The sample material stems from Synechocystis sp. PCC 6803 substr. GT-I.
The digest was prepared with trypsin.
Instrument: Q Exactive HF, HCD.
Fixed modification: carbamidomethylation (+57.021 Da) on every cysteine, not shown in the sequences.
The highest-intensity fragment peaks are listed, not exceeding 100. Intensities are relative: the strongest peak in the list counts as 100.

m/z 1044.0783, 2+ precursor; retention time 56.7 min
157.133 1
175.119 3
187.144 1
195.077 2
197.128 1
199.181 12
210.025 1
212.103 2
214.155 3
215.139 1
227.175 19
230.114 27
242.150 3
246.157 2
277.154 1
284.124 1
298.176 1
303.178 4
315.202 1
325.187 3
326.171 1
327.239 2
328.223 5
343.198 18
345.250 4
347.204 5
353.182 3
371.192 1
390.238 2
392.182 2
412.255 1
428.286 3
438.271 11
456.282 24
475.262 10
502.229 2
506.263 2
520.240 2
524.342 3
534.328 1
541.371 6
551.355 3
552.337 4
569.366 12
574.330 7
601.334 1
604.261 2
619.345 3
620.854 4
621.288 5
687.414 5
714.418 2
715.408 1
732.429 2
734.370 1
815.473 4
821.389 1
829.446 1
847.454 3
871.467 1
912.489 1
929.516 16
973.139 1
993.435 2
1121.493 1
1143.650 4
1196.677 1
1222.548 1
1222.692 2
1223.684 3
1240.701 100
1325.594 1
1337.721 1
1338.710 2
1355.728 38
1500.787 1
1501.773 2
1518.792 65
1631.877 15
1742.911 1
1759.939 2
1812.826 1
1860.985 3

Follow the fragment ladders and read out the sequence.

Converting the precursor at m/z 1044.0783 (2+) to neutral mass gives 2086.142 Da.

y series from the C-terminal end, starting value H2O + H+ (19.018):
y1 175.119: +156.101 = R
y2 246.157: +71.038 = A
y3 347.204: +101.047 = T
y4 475.262: +128.058 = Q
y5 574.330: +99.068 = V
y6 687.414: +113.084 = L/I
y7 815.473: +128.059 = Q
y8 929.516: +114.043 = N
y10 1143.650: +214.134 = tentatively L/I + T, order unknown
y11 1240.701: +97.051 = P
y12 1355.728: +115.027 = D
y13 1518.792: +163.064 = Y
y14 1631.877: +113.085 = L/I
y15 1759.939: +128.062 = Q
y16 1860.985: +101.046 = T
End of the y ladder to MH+: 226.16 = tentatively L/I + L/I

Here is the b series, read from the N-terminus and starting from a proton (1.007):
b2 227.175: +226.168 = tentatively L/I + L/I
b3 328.223: +101.048 = T
b4 456.282: +128.059 = Q
b5 569.366: +113.084 = L/I
b6 732.429: +163.063 = Y
b7 847.454: +115.025 = D

So far the sequence reads <226.168>TQLYDP<214.134>NQLVQTAR, with masses in place of the unread parts. L = Leu or Ile.

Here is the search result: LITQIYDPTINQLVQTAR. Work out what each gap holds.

LI weighs 226.168, for the gap of 226.168.
TI weighs 214.132, for the gap of 214.134.
Peptide mass: 2086.142 Da (calculated).

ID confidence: very high, 99%
Ions assigned: [(175.119, "y1"), (246.157, "y2"), (347.204, "y3"), (475.262, "y4"), (574.330, "y5"), (687.414, "y6"), (815.473, "y7"), (929.516, "y8"), (1143.650, "y10"), (1240.701, "y11"), (620.854, "y11++"), (1355.728, "y12"), (1518.792, "y13"), (1631.877, "y14"), (1759.939, "y15"), (1860.985, "y16"), (227.175, "b2"), (328.223, "b3"), (456.282, "b4"), (569.366, "b5"), (732.429, "b6"), (847.454, "b7"), (912.489, "y8-NH3"), (1222.692, "y11-H2O"), (1223.684, "y11-NH3"), (1337.721, "y12-H2O"), (1338.710, "y12-NH3"), (1500.787, "y13-H2O"), (1501.773, "y13-NH3"), (1742.911, "y15-NH3"), (871.467, "y15-H2O++"), (438.271, "b4-H2O"), (551.355, "b5-H2O"), (552.337, "b5-NH3"), (714.418, "b6-H2O"), (715.408, "b6-NH3"), (829.446, "b7-H2O"), (199.181, "a2"), (428.286, "a4"), (541.371, "a5"), (187.144, "int. IT-CO"), (197.128, "int. IT-H2O"), (212.103, "int. TQ-H2O"), (214.155, "int. QI-CO"), (215.139, "int. IT"), (230.114, "int. TQ"), (242.150, "int. QI"), (277.154, "int. IY"), (325.187, "int. ITQ-H2O"), (343.198, "int. ITQ"), (392.182, "int. IYD"), (506.263, "int. TQIY"), (520.240, "int. QIYD")]